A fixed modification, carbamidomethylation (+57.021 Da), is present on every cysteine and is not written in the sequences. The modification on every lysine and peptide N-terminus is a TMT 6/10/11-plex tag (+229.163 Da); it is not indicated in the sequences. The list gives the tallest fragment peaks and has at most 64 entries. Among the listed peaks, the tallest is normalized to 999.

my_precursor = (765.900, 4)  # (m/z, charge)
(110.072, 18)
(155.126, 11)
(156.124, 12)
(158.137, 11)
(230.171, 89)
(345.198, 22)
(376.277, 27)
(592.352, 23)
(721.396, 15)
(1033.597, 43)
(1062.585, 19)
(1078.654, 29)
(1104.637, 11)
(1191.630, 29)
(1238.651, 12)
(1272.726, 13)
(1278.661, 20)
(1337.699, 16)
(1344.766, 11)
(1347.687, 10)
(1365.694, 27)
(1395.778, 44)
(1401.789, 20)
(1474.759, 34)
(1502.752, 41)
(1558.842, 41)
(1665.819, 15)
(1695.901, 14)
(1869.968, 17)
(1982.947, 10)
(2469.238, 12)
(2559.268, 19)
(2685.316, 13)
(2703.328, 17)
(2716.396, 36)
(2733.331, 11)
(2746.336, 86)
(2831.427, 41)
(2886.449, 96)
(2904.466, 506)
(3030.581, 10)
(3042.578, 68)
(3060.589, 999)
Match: DSGKSEESSHYSTEKESEK
Confidence: 99%
Modifications: only the fixed ones | Matched intensity: 62% | Taxon: Homo sapiens | Order taken from the database: S2-E6, S12-E14, S17-E18
Identified fragments:
(110.072, 18) (imm. H)
(155.126, 11) (unassigned)
(156.124, 12) (unassigned)
(158.137, 11) (unassigned)
(230.171, 89) (intact tag)
(345.198, 22) (b1)
(376.277, 27) (y1)
(592.352, 23) (y3)
(721.396, 15) (y4)
(1033.597, 43) (unassigned)
(1062.585, 19) (b6)
(1078.654, 29) (y5)
(1104.637, 11) (unassigned)
(1191.630, 29) (b7)
(1238.651, 12) (unassigned)
(1272.726, 13) (unassigned)
(1278.661, 20) (b8)
(1337.699, 16) (a9)
(1344.766, 11) (unassigned)
(1347.687, 10) (b9-H2O)
(1365.694, 27) (b9)
(1395.778, 44) (y8)
(1401.789, 20) (unassigned)
(1474.759, 34) (a10)
(1502.752, 41) (b10)
(1558.842, 41) (y9)
(1665.819, 15) (b11)
(1695.901, 14) (y10)
(1869.968, 17) (y12)
(1982.947, 10) (b14)
(2469.238, 12) (b16)
(2559.268, 19) (unassigned)
(2685.316, 13) (b18)
(2703.328, 17) (unassigned)
(2716.396, 36) (y18)
(2733.331, 11) (unassigned)
(2746.336, 86) (unassigned)
(2831.427, 41) (unassigned)
(2886.449, 96) (unassigned)
(2904.466, 506) (unassigned)
(3030.581, 10) (unassigned)
(3042.578, 68) (unassigned)
(3060.589, 999) (precursor)

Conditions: The sample comes from Homo sapiens. Conditions of this sample: strain: iPSC line with NKX2-1 GFP and SFTPC tdTomato reporters; material: iPSC-derived alveolar epithelial type 2 cells; genotype: doxycycline-inducible KRAS G12D in AAVS1; extract: whole proteome; tmt mix: doxycycline vs vehicle. Enzyme: trypsin. The mass spectrometer was Q Exactive HF-X. Where isotope peaks gave a fragment's charge, it was converted to its singly charged m/z.